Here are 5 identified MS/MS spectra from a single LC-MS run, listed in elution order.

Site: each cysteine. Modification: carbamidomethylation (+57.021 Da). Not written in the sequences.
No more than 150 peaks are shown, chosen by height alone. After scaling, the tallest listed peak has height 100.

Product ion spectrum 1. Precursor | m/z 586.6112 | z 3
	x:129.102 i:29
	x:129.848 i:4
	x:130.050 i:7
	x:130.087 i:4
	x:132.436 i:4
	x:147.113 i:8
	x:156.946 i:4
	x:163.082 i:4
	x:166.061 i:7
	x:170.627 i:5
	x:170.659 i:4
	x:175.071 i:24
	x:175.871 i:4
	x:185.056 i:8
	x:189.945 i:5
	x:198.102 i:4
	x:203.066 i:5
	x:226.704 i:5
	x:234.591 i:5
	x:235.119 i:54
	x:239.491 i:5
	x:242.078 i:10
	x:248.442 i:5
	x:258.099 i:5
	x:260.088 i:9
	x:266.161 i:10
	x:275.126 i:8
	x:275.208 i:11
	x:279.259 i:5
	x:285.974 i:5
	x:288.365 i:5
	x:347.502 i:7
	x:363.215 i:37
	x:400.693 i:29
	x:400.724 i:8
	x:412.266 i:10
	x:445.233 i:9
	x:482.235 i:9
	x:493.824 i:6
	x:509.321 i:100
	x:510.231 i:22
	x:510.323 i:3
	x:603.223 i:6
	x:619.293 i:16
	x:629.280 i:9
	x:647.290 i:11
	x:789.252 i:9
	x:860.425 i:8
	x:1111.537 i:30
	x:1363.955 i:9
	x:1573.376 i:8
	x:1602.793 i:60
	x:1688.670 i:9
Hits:
  DSGLHHPSDSTDPHKK | firm, 99%
Calculated mass: 1756.8129 Da
Bonds covered: 8 of 15
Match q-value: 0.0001
Protein: ANK_REP_REGION domain-containing protein (A0A3Q0KJ74)
Organism: Schistosoma mansoni
Labelled peaks:
129.102: y1-H2O
130.087: y1-NH3
147.113: y1
175.071: a2
185.056: b2-H2O
203.066: b2
242.078: b3-H2O
260.088: b3
275.208: y2
363.215: PHK internal
412.266: y3
445.233: GLHH internal
482.235: a5
509.321: y4
510.231: b5
510.323: y4+i
603.223: PSDSTD internal
619.293: a6
629.280: b6-H2O
647.290: b6
1111.537: y10

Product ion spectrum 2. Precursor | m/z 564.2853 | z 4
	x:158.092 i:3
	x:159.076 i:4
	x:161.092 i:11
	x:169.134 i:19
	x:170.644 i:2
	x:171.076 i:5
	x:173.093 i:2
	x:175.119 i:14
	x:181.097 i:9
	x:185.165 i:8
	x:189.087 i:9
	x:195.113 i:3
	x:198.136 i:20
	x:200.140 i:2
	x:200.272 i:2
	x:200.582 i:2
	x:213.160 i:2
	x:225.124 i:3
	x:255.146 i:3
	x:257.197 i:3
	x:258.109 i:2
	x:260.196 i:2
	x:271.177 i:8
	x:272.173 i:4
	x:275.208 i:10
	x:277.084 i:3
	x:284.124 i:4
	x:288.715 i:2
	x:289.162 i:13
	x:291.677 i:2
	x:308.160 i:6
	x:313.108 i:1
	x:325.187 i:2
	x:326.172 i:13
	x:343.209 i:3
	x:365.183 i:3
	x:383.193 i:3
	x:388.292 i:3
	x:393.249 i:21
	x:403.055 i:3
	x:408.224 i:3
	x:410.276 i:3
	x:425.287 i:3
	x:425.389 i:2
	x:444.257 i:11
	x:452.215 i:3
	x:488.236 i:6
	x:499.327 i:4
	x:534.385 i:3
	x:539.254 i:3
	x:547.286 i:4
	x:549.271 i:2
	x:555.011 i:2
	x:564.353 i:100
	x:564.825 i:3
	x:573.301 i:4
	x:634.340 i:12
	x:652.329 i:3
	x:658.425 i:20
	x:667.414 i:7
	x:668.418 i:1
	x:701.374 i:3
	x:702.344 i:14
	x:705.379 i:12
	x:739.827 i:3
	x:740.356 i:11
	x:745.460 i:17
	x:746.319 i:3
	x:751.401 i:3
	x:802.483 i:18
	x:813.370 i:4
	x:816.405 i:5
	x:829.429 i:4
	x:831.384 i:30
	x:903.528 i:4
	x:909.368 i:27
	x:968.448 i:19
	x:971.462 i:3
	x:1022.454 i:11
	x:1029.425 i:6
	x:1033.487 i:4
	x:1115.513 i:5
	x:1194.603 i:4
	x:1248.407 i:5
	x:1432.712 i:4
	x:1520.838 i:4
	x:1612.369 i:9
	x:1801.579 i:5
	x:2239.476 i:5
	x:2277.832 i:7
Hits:
  KKIEPAPVEM(ox)FHEEETAPR | firm, 99%
Calculated mass: 2253.1100 Da
Bonds covered: 12 of 18
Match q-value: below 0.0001
Labelled peaks:
158.092: y1-NH3
175.119: y1
255.146: y2-NH3
257.197: b2
272.173: y2
308.160: PVE-H2O internal
326.172: PVE internal
343.209: y3
444.257: y4
499.327: b4
573.301: y5
667.414: b6
668.418: b6+i
702.344: y6
813.370: y7-H2O
831.384: y7
968.448: y8
1115.513: y9

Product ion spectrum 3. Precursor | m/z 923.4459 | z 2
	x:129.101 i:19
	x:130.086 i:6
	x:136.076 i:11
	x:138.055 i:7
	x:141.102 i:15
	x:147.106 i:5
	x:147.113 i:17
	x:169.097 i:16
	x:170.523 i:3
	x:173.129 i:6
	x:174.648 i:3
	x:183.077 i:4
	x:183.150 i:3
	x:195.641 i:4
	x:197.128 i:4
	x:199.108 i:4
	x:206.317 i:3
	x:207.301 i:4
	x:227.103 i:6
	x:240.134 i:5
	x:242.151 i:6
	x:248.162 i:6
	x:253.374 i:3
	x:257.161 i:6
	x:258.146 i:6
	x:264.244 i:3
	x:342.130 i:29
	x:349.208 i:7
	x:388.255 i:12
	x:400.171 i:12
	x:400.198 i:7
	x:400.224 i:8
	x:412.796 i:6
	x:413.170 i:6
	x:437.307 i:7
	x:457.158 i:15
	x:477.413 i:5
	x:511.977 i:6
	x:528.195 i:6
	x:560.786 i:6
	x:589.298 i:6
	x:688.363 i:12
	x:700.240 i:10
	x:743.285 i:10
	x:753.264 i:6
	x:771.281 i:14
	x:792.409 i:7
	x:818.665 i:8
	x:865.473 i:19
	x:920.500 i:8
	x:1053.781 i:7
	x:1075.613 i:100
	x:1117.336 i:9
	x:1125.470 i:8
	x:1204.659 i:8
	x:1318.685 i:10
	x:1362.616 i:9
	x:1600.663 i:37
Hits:
  APEDDGGEPITNYVLQK | firm, 99%
Calculated mass: 1844.8792 Da
Bonds covered: 8 of 16
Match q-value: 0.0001
Labelled peaks:
129.101: y1-H2O
130.086: y1-NH3
136.076: imm(Y)
141.102: a2
147.113: y1
169.097: b2
199.108: PE-CO internal
227.103: PE internal
242.151: LQ internal
257.161: y2-H2O
258.146: y2-NH3
342.130: PED internal
388.255: y3
413.170: b4
457.158: PEDD internal
528.195: b5
589.298: PITNY internal
688.363: PITNYV internal
743.285: a8
753.264: b8-H2O
771.281: b8
865.473: y7
1075.613: y9
1204.659: y10

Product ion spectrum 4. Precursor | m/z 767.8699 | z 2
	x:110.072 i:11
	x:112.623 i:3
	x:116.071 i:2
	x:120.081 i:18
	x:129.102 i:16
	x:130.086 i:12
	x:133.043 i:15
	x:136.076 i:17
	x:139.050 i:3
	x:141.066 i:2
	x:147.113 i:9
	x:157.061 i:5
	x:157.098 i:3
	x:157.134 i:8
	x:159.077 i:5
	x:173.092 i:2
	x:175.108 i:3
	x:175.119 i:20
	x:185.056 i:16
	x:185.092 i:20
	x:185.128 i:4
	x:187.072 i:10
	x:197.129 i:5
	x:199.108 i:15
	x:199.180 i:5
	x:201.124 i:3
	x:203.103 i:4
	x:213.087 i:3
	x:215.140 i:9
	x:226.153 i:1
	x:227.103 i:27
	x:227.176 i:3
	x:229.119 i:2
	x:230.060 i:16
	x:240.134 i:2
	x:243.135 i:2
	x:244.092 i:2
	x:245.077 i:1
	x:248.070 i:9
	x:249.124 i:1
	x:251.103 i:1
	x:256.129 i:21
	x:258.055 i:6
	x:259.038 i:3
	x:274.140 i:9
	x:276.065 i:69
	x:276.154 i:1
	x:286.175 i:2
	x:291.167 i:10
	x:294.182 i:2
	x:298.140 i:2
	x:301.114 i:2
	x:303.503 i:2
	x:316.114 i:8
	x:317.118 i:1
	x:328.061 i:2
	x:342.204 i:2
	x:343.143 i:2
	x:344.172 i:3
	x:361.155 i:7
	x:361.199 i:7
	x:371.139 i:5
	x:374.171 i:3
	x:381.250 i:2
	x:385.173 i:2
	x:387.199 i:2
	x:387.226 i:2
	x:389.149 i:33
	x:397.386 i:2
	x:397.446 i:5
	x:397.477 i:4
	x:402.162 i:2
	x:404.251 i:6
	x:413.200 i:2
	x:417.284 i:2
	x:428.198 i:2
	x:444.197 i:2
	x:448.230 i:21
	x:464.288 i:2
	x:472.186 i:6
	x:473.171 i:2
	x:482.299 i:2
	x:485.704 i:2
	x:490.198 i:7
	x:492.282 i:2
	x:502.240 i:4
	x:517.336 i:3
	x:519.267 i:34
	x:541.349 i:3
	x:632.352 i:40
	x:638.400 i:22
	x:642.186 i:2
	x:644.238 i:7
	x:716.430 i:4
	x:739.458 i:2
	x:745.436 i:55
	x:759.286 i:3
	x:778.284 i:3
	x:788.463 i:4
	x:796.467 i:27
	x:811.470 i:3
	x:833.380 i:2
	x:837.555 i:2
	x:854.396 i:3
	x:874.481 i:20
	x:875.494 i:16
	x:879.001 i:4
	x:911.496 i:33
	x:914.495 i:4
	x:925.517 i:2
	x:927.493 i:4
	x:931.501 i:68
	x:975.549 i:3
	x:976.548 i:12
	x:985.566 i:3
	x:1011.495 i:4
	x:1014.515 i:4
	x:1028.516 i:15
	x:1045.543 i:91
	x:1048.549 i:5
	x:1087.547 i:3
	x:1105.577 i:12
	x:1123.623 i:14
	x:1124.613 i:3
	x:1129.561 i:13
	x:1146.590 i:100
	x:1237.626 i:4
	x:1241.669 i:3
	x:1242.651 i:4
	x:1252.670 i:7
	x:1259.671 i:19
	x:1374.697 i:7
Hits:
  CDLTNGEILASWR | firm, 99%
Calculated mass: 1533.7246 Da
Bonds covered: 12 of 12
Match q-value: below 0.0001
Protein: B41 domain-containing protein (A0A3Q0KHF0)
Organism: Schistosoma mansoni
Labelled peaks:
133.043: a1
141.066: AS-H2O internal
159.077: AS internal
175.119: y1
187.072: GE internal
197.129: LT-H2O internal
199.180: IL-CO internal
201.124: DL-CO internal
215.140: LT internal
227.176: IL internal
229.119: DL internal
243.135: EI internal
248.070: a2
258.055: b2-H2O
276.065: b2
301.114: NGE internal
344.172: y2-NH3
361.155: a3
361.199: y2
371.139: b3-H2O
389.149: b3
402.162: TNGE internal
448.230: y3
472.186: b4-H2O
490.198: b4
502.240: y4-NH3
519.267: y4
632.352: y5
644.238: b6-NH3
745.436: y6
874.481: y7
931.501: y8
1028.516: y9-NH3
1045.543: y9
1129.561: y10-NH3
1146.590: y10
1241.669: y11-H2O
1242.651: y11-NH3
1259.671: y11
1374.697: y12
Probably co-isolated: LAPEFTSAAQIISGK (2+, m/z 766.92): y1 147.113, b2 185.128, y3 291.167, y4 404.251, y5 517.336, y7 716.430, y10 975.549

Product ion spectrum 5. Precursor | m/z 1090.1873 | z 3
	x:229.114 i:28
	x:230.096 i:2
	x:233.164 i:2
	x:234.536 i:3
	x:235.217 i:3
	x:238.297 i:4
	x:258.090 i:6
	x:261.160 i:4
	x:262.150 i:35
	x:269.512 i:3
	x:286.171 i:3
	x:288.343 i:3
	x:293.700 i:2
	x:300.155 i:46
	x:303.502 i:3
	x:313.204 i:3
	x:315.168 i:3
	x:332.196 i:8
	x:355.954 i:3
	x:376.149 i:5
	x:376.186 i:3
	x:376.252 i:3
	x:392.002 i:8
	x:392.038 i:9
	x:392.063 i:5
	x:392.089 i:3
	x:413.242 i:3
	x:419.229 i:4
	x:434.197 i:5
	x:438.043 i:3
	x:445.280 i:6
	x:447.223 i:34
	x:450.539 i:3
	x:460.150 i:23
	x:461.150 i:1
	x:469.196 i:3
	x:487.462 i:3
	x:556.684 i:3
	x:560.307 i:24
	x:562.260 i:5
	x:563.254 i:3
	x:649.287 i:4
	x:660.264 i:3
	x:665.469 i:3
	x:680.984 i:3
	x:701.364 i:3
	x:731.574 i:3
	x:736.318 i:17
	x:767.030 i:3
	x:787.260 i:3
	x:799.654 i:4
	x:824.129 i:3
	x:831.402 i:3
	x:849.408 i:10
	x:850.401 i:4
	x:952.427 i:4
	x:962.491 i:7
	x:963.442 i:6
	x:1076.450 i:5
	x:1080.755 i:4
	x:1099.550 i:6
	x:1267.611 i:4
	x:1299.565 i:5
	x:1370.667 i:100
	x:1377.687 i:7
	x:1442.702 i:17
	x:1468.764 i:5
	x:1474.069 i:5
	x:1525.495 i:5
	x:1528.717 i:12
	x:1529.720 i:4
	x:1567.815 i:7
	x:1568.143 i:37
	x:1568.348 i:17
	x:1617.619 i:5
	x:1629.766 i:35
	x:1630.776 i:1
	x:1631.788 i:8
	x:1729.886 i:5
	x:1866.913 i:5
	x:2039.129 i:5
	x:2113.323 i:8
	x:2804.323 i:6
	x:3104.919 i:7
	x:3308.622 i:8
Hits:
  DIAFLLGSYPCSDTVTSAPSSHLLSSGAGDSR | good, 90%
Calculated mass: 3267.5354 Da
Bonds covered: 15 of 31
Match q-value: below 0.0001
Protein: WD repeat-containing protein 47 (A0A3Q0KSQ9)
Organism: Schistosoma mansoni
Labelled peaks:
229.114: b2
230.096: PC-CO internal
233.164: FL-CO internal
258.090: PC internal
261.160: FL internal
262.150: y2
300.155: b3
332.196: IAF internal
419.229: a4
434.197: y4
445.280: IAFL internal
447.223: b4
460.150: PCSD internal
461.150: PCSD internal+i
560.307: b5
562.260: y6
649.287: y7
660.264: PCSDTV internal
736.318: y8
831.402: y9-H2O
849.408: y9
962.491: y10
1099.550: y11
1370.667: y14
1528.717: y16
1529.720: y16+i
1629.766: y17
1630.776: y17+i
2804.323: y28-H2O

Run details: Sample source (organism): Schistosoma mansoni. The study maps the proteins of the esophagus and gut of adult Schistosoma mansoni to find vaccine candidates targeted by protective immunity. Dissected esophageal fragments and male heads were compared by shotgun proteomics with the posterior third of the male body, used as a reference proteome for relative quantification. Adult worms perfused from mice at 45 days, fixed in RNAlater, microdissected; sonicated, RapiGest denaturation, reduction/alkylation, trypsin digestion; nano-LC-MS/MS DDA on Q Exactive HF, Orbitrap Fusion (CID/HCD) or Q Exactive (geLC). Recorded for this sample: material: esophageal fragment; time: adult, 45 days after mouse infection. Enzyme: trypsin.